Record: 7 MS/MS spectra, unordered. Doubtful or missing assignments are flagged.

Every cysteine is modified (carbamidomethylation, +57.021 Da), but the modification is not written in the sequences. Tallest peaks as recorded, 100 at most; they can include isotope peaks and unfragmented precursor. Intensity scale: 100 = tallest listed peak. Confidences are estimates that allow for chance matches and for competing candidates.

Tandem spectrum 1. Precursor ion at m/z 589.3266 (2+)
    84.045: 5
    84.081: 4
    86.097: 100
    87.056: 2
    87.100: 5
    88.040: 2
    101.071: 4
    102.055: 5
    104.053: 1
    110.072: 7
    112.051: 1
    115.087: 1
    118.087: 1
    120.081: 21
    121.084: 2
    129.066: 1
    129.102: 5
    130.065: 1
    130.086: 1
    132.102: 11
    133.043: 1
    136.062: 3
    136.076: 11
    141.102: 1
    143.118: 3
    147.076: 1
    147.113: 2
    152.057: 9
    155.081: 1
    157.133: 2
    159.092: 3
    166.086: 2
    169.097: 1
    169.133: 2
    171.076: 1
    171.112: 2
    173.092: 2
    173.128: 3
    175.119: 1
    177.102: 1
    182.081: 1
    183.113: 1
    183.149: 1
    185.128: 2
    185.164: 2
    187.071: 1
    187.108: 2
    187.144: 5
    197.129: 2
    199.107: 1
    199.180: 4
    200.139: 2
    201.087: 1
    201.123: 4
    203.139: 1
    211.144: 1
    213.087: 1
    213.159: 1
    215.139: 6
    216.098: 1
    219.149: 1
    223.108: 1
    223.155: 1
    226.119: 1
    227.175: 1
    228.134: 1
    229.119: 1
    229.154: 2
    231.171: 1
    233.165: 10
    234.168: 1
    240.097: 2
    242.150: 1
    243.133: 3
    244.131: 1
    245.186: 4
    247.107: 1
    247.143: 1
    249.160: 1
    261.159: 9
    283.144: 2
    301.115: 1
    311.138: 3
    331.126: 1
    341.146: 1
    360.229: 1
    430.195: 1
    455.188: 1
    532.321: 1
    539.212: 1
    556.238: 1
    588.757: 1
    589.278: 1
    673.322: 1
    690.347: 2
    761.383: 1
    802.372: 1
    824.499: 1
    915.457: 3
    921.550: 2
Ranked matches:
* LFVTNDAATIL (prob. 0.75)
Precursor neutral mass: 1176.639 Da
Fragment ions:
mz,ion
86.10,Imm-L/I
120.08,Imm-F
132.10,y_1
233.17,a_2
261.16,b_2
215.14,int TI
187.14,int TI-CO
87.10,Imm-L/I iso1
245.19,y_2
201.12,int VT
173.13,int VT-CO
915.46,b_9-H2O
690.35,b_6
87.06,Imm-N
197.13,int TI-H2O
121.08,Imm-F iso1
88.04,Imm-D
173.09,int AT
155.08,int AT-H2O
227.18,y_2-H2O
226.12,int AAT-H2O
761.38,b_7
183.11,int VT-H2O
673.32,b_6-NH3
331.13,int TND
360.23,b_3
219.15,int FV-CO
301.12,int NDA
244.13,int AAT
216.10,int TN
234.17,a_2 iso1
430.20,int VTND
247.14,int FV
187.07,int DA

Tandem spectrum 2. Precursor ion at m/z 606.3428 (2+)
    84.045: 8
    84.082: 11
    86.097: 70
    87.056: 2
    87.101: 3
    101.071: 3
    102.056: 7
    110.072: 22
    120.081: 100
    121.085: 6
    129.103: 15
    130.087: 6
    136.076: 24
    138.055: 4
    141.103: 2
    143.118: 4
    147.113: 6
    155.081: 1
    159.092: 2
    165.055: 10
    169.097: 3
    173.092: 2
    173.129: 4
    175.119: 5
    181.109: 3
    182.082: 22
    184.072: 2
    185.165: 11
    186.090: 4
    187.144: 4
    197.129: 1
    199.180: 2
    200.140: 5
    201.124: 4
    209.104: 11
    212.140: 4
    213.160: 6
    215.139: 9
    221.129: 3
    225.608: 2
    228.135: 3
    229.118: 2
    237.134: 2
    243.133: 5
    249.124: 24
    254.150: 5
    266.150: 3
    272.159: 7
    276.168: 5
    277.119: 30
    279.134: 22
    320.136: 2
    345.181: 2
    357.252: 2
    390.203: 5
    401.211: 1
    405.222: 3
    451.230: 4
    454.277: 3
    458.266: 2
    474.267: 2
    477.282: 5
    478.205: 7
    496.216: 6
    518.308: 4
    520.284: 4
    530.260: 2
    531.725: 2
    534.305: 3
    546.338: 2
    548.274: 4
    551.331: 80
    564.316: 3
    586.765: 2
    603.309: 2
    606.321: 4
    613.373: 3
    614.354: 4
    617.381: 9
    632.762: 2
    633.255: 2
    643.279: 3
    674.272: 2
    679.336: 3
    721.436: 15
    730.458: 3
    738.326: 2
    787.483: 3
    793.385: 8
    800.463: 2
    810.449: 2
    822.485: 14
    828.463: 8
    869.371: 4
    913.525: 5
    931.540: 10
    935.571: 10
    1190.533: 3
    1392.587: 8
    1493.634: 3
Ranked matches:
* APHVLVLGSGVY (prob. 0.90)
Protein: Multifunctional protein CAD (Cad, B2RQC6); Taxon: Mus musculus; Precursor neutral mass: 1210.671 Da
Fragment ions:
mz,ion
86.10,Imm-L/I
136.08,Imm-Y
110.07,Imm-H
182.08,y_1
931.54,b_10
617.38,b_6
913.53,b_10-H2O
518.31,b_5
730.46,b_7
169.10,b_2
405.22,b_4
87.10,Imm-L/I iso1
787.48,b_8
141.10,a_2
546.34,int PHVLV

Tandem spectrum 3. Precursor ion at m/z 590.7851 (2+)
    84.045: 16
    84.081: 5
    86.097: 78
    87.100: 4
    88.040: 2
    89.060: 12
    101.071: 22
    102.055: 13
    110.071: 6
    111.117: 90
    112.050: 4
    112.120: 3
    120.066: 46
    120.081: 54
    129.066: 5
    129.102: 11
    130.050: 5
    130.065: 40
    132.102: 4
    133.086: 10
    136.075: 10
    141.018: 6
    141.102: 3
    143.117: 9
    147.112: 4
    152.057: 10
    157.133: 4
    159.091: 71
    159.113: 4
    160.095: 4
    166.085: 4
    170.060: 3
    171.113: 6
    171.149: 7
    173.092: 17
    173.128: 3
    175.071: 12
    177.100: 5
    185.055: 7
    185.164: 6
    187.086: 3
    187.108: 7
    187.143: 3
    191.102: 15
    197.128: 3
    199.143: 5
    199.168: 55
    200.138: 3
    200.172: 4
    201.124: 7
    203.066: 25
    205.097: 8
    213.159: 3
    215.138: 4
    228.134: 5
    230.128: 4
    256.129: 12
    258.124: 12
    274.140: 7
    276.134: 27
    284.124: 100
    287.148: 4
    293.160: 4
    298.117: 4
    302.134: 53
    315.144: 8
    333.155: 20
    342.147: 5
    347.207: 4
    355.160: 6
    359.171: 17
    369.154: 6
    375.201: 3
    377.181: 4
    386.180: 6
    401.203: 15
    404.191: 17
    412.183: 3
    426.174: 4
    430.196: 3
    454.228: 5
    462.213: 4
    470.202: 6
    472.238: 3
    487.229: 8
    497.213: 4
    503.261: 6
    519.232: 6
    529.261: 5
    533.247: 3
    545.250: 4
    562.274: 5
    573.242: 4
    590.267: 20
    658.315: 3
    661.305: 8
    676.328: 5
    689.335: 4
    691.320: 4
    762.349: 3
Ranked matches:
* DSVVAGFQWAT (prob. 0.99)
Protein: Elongation factor 2 (Eef2, P58252); Taxon: Mus musculus; Precursor neutral mass: 1179.556 Da
Fragment ions:
mz,ion
284.12,b_3-H2O
159.09,Imm-W
120.08,Imm-F
302.13,b_3
120.07,y_1
276.13,int FQ
203.07,b_2
101.07,Imm-Q
333.16,int GFQ
173.09,y_2-H2O
359.17,y_3-H2O
404.19,int AGFQ
84.05,Imm-Q-NH3
191.10,y_2
401.20,b_4
102.06,y_1-H2O
258.12,int WA
175.07,a_2
143.12,int VA-CO
315.14,int QW
487.23,y_4-H2O
205.10,int GF
171.15,int VV-CO
185.06,b_2-H2O
187.11,int SV
274.14,a_3
171.11,int VA
386.18,int QWA
519.23,int GFQW
454.23,b_5-H2O
177.10,int GF-CO
228.13,int VAG
529.26,b_6
676.33,b_7
129.07,int AG
199.14,int VV
691.32,y_6-H2O
287.15,int QW-CO
230.13,int WA-CO
159.11,int SV-CO
377.18,y_3
462.21,int FQW
160.10,Imm-W iso1
472.24,b_5
658.32,b_7-H2O
375.20,int VAGF
762.35,y_7-H2O
533.25,int FQWA
88.04,a_1

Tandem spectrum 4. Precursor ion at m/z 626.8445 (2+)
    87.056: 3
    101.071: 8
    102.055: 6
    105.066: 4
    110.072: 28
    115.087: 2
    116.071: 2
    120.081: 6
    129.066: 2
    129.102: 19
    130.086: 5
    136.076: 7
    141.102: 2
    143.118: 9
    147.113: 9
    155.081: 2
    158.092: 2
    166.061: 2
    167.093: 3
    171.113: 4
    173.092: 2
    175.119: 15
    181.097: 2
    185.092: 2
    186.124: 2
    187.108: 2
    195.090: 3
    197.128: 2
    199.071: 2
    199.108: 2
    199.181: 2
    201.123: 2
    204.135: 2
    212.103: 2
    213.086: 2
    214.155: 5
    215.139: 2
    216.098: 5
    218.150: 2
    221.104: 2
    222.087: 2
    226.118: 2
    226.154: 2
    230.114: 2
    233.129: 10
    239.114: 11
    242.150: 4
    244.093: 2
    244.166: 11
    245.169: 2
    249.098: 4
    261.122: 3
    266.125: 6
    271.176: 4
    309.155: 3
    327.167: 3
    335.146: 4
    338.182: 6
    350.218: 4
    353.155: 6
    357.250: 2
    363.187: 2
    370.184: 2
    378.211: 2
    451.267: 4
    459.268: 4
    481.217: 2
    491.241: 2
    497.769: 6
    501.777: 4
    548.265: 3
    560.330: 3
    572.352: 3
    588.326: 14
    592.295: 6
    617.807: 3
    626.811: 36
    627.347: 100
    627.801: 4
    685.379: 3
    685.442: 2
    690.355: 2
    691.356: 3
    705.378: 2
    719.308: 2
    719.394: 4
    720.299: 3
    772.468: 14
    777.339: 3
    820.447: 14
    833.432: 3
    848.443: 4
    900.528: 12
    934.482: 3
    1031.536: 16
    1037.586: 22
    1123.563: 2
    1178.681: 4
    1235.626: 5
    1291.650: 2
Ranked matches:
* SQHQSLLGNIR (prob. 0.99)
Protein: ATP synthase F(1) complex subunit alpha, mitochondrial (Atp5f1a, Q03265); Taxon: Mus musculus; Precursor neutral mass: 1251.674 Da
Fragment ions:
mz,ion
110.07,Imm-H
1037.59,y_9
175.12,y_1
772.47,y_7
900.53,y_8
101.07,Imm-Q
353.16,b_3
216.10,b_2
271.18,y_2-NH3
335.15,b_3-H2O
459.27,y_4
572.35,y_5
833.43,b_8-H2O
87.06,Imm-N
199.07,b_2-NH3
685.44,y_6
158.09,y_1-NH3
481.22,b_4

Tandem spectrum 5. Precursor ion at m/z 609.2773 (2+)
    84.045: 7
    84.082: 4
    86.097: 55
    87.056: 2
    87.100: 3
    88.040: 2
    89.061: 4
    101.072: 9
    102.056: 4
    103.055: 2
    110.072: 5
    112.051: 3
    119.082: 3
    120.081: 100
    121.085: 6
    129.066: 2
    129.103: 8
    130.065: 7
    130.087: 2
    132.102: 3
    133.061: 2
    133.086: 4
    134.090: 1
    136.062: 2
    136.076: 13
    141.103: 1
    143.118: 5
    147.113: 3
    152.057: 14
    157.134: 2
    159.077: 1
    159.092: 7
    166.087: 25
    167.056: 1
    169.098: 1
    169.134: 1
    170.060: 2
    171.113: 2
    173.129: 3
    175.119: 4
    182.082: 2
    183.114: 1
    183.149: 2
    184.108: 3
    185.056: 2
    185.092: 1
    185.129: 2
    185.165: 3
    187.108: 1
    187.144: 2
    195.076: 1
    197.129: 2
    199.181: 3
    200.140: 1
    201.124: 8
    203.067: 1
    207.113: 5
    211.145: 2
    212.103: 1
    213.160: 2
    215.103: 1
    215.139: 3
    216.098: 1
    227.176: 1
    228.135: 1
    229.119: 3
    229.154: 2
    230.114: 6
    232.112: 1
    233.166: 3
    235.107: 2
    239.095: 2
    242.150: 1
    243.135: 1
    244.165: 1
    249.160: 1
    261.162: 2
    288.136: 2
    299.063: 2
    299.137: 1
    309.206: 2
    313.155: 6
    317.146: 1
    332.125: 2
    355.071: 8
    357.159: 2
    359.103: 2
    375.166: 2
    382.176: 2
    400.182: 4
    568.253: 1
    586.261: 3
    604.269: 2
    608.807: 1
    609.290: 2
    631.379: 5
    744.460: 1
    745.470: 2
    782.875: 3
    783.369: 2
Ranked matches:
* TQSTWVDSFF (prob. 0.80)
Precursor neutral mass: 1216.540 Da
Fragment ions:
mz,ion
120.08,Imm-F
166.09,y_1
101.07,Imm-Q
159.09,Imm-W
84.05,Imm-Q-NH3
121.09,Imm-F iso1
313.16,y_2
230.11,b_2
586.26,b_5-H2O
88.04,Imm-D
604.27,b_5
375.17,int STW
382.18,y_3-H2O
212.10,b_2-H2O
317.15,b_3
299.14,b_3-H2O

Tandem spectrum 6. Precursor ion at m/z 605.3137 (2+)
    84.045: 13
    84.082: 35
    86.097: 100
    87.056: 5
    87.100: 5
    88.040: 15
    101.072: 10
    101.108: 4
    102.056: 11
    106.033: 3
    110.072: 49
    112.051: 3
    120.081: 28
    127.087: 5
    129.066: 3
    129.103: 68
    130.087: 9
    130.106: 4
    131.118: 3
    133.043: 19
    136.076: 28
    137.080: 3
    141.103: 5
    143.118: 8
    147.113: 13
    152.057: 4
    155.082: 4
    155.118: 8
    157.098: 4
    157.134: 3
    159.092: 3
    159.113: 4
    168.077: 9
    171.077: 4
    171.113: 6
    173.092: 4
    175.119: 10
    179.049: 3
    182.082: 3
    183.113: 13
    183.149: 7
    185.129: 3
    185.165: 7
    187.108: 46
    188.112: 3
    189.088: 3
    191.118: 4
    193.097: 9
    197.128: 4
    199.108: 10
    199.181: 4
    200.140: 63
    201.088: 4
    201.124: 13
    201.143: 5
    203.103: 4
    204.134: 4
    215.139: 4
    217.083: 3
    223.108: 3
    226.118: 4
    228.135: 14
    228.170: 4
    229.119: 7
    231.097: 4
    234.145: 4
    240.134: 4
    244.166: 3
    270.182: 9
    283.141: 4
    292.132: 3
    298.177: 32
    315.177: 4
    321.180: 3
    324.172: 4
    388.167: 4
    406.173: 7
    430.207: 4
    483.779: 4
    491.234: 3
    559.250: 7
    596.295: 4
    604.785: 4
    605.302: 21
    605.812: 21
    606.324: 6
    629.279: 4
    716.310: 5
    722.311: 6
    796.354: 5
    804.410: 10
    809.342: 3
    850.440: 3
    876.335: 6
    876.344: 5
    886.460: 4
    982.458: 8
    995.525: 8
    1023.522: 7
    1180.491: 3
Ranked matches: no peptide assigned
Precursor neutral mass: 1208.613 Da

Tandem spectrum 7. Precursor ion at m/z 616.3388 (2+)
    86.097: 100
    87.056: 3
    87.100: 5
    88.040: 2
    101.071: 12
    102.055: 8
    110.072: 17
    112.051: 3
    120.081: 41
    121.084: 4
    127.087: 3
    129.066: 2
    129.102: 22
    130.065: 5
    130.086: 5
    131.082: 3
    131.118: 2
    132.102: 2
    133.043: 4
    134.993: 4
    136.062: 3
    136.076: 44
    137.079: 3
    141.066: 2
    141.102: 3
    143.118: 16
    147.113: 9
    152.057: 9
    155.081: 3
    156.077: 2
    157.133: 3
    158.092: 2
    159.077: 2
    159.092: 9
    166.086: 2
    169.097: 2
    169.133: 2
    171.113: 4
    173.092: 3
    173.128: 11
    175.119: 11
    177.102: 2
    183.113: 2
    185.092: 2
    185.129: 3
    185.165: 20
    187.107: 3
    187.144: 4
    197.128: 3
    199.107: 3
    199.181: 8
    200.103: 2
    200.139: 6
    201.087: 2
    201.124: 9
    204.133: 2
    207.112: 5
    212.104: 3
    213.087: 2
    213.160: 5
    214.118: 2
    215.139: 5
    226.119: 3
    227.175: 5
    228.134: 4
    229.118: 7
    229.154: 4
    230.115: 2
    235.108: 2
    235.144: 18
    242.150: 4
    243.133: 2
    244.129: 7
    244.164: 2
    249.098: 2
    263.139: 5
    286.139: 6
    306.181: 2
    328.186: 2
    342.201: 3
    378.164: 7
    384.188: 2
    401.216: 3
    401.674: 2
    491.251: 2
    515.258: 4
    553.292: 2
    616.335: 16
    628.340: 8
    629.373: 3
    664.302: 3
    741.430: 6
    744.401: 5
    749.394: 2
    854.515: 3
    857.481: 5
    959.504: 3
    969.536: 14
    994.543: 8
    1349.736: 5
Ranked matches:
* YVDLLLNPER (prob. 0.90)
Precursor neutral mass: 1230.663 Da
Fragment ions:
mz,ion
86.10,Imm-L/I
136.08,Imm-Y
235.14,a_2
616.34,parent^2+
969.54,y_8
175.12,y_1
102.06,Imm-E
628.34,y_5
378.16,b_3
741.43,y_6
263.14,b_2
87.10,Imm-L/I iso1
515.26,y_4
87.06,Imm-N
401.22,y_3
854.52,y_7
137.08,Imm-Y iso1
342.20,int DLL
384.19,y_3-NH3
328.19,int VDL
88.04,Imm-D
158.09,y_1-NH3
491.25,b_4

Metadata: The sample is from Mus musculus. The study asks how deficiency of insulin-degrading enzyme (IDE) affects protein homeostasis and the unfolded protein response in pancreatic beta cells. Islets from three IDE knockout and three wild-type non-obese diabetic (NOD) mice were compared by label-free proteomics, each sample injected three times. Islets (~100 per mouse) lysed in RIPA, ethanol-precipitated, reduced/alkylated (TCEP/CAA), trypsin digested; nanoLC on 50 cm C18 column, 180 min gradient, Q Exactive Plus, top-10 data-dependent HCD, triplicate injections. Protease used: trypsin. Note that fragments of known charge are reported as if singly charged.